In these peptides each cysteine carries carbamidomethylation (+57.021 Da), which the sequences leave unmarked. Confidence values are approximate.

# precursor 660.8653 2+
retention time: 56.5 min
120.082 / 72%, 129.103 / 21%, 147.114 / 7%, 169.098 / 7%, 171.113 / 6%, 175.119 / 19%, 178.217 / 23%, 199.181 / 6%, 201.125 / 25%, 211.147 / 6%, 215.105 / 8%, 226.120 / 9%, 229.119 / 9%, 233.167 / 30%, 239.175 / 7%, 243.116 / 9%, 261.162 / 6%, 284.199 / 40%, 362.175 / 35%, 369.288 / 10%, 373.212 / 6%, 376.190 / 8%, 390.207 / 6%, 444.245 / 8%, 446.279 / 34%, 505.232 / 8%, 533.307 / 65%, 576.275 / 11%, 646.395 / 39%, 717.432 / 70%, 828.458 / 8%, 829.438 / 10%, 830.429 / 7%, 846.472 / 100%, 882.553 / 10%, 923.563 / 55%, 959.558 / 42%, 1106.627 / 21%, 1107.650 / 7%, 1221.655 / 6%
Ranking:
  VDFLEAISSALR 99%
Modifications: none
Formula: C59H97N15O19
Error: +5.7 ppm
Cleavages seen: 9 of 11
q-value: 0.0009
Order not fixed by the main ion series: S9-L11
Explained peaks: immonium F at 120.08, y1 at 175.12, internal IS at 201.13, b2 at 215.11, internal FL-CO at 233.17, internal FL at 261.16, b3 at 362.18, internal DFL at 376.19, internal FLE at 390.21, y4 at 446.28, internal DFLE at 505.23, y5 at 533.31, y6 at 646.40, y7 at 717.43, y8-H2O at 828.46, y8-NH3 at 829.44, y8-NH3 13C at 830.43, y8 at 846.47, y9 at 959.56, y10 at 1106.63, y11 at 1221.66

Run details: Sample details: run type: standard; material: synthetic tryptic peptide pool. Mass spectrometer: Orbitrap Fusion ETD. Fragmentation method: HCD. Sample: chemically synthesised peptides.